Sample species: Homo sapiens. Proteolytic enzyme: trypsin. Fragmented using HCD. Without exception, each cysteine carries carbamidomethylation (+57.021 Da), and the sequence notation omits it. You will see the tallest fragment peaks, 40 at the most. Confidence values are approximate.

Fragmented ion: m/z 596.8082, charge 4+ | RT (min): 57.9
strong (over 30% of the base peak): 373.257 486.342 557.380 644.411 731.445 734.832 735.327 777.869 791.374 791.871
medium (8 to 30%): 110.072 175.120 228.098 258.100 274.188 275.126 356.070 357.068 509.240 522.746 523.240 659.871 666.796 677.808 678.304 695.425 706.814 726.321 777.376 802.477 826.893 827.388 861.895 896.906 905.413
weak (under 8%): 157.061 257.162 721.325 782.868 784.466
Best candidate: HHN[Deamidated]YLQNHFYGGLASSALVVR
Est. probability: 0.35
Other candidates: HHNYLQN[Deamidated]HFYGGLASSALVVR, 0.30; HHNYLQ[Deamidated]NHFYGGLASSALVVR, 0.25; HHNYLQNHFYGGLASSALVVR as its M+1 isotope, 0.10
Protein: Amine oxidase [copper-containing] 2 (AOC2, O75106); Protein positions: 437-457; Neutral mass: 2383.204 Da
Fragment ions for the first candidate: 175.120: y1, 274.188: y2, 373.257: y3, 486.342: y4, 557.380: y5, 644.411: y6, 731.445: y7, 802.477: y8, 275.126: b2, 523.240: b8 2+, 678.304: b10 2+, 706.814: b11 2+, 735.327: b12 2+, 791.871: b13 2+, 827.388: b14 2+, 257.162: y2-NH3, 784.466: y8-H2O, 726.321: b12-H2O 2+, 782.868: b13-H2O 2+, 861.895: b15-H2O 2+, 905.413: b16-H2O 2+, 110.072: Imm-H